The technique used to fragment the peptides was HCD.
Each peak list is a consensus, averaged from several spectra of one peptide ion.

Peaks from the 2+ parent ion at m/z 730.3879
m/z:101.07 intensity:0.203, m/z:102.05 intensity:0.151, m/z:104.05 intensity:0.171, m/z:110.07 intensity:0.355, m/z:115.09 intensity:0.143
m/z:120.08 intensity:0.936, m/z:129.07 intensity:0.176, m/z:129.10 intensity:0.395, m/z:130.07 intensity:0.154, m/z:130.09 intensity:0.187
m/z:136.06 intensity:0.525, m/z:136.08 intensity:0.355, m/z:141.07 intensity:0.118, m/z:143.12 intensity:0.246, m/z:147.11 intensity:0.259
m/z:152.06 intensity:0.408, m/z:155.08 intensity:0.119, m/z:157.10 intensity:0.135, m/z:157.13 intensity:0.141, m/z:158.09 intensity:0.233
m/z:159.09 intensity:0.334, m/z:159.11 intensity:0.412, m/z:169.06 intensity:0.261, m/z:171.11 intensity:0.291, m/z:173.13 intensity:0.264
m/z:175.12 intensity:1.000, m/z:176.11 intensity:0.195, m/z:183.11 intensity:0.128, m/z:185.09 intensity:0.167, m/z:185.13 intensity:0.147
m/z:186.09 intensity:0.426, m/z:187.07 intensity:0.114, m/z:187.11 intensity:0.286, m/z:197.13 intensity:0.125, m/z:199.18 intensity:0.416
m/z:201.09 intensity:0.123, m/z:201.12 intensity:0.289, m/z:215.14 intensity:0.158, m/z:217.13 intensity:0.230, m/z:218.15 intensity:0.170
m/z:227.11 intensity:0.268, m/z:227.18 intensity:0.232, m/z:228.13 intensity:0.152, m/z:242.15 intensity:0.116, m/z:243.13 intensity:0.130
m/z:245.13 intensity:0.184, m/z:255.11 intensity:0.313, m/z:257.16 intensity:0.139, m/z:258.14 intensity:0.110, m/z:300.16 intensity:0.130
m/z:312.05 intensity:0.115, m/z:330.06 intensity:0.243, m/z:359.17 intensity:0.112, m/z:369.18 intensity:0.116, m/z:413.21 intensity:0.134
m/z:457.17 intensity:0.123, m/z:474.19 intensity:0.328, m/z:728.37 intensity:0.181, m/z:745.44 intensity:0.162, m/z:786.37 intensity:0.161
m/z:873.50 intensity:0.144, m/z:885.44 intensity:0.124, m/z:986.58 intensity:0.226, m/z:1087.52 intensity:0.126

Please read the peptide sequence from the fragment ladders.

The precursor is at m/z 730.3879, its charge is 2+, and its neutral mass is 1458.761 Da.

y series, reading in from the C-terminus, initial value water plus a proton (19.018):
y1 175.12: +156.10 = R
y? 745.44: +570.32 = a gap that this step does not resolve
y? 873.50: +128.06 = Q
y? 986.58: +113.08 = L/I
Subtracting the last y ion from MH+: 473.19 = a gap that this step does not resolve

b ladder (N-terminus first), start = proton (1.007):
b? 359.17: +358.16 = a gap that this step does not resolve
b? 474.19: +115.02 = D
b? 786.37: +312.18 = a gap that this step does not resolve
b? 885.44: +99.07 = V
b? 1087.52: +202.08 = tentatively A + M, or C + V, or T + T, order unknown
What is left from the last b ion to MH+ less water: 354.24 = a gap that this step does not resolve

From b 786.37, y 745.44 and the neutral mass: 71.03 = A
From b 1087.52, y 175.12 and the neutral mass: 198.14 = possibly V + V

From these steps alone: [358.16]DLQAV[202.08][198.14]R. L is written for L/I.

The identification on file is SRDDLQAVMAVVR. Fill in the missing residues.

The gap of 358.16 is SRD, calculated 358.160.
The gap of 202.08 is MA, calculated 202.078.
The gap of 198.14 is VV, calculated 198.137.
The whole peptide comes to 1458.761 Da, against 1458.761 measured.

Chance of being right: 99%
Ions assigned: y1 +R (175.12), y7 (745.44), y8 +Q (873.50), y9 +L (986.58), b3 +SRD (359.17), b4 +D (474.19), b7 +LQA (786.37), b8 +V (885.44), b10 +MA (1087.52), y1-NH3 (158.09), y2-NH3 (257.16), b2-NH3 (227.11), b4-NH3 (457.17), immonium Q (101.07), immonium M (104.05)